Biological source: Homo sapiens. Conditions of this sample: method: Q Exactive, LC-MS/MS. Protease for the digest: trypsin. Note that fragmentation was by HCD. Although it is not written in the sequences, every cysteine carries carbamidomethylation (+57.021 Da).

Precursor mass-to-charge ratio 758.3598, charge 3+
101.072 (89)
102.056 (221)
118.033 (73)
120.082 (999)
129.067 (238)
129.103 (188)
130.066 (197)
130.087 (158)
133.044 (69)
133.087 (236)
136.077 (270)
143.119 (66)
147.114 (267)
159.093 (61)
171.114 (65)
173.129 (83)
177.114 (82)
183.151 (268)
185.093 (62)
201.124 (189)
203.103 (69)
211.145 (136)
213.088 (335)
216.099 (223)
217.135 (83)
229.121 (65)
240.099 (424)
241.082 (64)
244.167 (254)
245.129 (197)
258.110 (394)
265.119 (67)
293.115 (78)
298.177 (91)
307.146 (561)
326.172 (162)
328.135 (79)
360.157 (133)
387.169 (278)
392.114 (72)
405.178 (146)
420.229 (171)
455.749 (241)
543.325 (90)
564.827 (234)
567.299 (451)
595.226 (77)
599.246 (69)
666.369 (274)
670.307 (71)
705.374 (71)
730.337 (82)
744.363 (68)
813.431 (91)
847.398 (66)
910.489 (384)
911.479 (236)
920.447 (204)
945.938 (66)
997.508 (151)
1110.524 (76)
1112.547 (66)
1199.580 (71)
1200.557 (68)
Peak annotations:
ion	m/z
y1 +K	147.114
y2 +C	307.146
y3 +I	420.229
y4 +F	567.299
y5 +V	666.369
y6 +F	813.431
y7 +P	910.489
y7++	455.749
y9 +DS	1112.547
y10 +S	1199.580
b2 +EQ	258.110
b3 +F	405.178
b6 +PDI	730.337
y1-H2O	129.103
y1-NH3	130.087
b2-H2O	240.099
b2-NH3	241.082
b3-H2O	387.169
b5-H2O	599.246
a1	102.056
int IS-CO	173.129
int SP	185.093
int IS	201.124
int PD	213.088
int SQ	216.099
int FP-CO	217.135
int DI	229.121
int FP	245.129
int PDI	326.172
int FPD	360.157
int PDISQE	670.307
Imm-Q	101.072
Imm-F	120.082
Imm-C(cam)	133.044
Ranked matches:
  EQFPDISQESDSPFVFICK 0.99
Protein: Activating signal cointegrator 1 (TRIP4, Q15650)
Observed mass: 2272.058 Da
Stretches of unproven order: E1-Q2, P4-I6, S7-E9, D11-S12